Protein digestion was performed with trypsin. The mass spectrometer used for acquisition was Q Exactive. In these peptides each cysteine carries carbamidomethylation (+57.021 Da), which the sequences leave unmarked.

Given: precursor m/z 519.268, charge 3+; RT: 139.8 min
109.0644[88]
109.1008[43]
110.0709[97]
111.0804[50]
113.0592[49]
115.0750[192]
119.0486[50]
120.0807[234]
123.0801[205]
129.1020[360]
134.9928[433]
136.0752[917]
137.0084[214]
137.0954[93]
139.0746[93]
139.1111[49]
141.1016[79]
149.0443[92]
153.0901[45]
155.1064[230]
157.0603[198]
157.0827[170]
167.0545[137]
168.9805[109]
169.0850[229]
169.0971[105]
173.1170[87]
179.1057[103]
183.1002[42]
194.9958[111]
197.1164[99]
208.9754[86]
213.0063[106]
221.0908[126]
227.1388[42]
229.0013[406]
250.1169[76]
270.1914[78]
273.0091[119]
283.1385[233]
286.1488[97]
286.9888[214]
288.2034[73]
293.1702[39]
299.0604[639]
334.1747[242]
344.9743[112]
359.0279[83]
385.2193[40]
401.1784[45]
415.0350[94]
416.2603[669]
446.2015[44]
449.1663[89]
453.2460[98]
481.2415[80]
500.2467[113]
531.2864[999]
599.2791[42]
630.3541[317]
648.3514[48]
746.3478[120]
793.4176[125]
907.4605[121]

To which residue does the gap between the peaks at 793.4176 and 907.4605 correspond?
Gap 114.0429: asparagine (N), residue mass 114.0429.

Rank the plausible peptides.
YGLFPANYVDLRQ
Probability: 99%

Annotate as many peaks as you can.
y3 = 416.2603, y4 = 531.2864, y5 = 630.3541, y6 = 793.4176, y7 = 907.4605, b2 = 221.0908, b3 = 334.1747, b4 = 481.2415, y2-NH3 = 286.1488, b7-NH3 = 746.3478, a4 = 453.2460, int(PAN) = 283.1385, int(DLR) = 385.2193, int(PANY) = 446.2015, imm(F) = 120.0807, imm(Y) = 136.0752

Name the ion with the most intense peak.
Identity of m/z 531.2864: y4 - the last 4 residues (DLRQ), charge 1+.

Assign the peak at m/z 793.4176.
m/z: 793.4176 | Ion: y6 | Description: the last 6 residues (YVDLRQ), charge 1+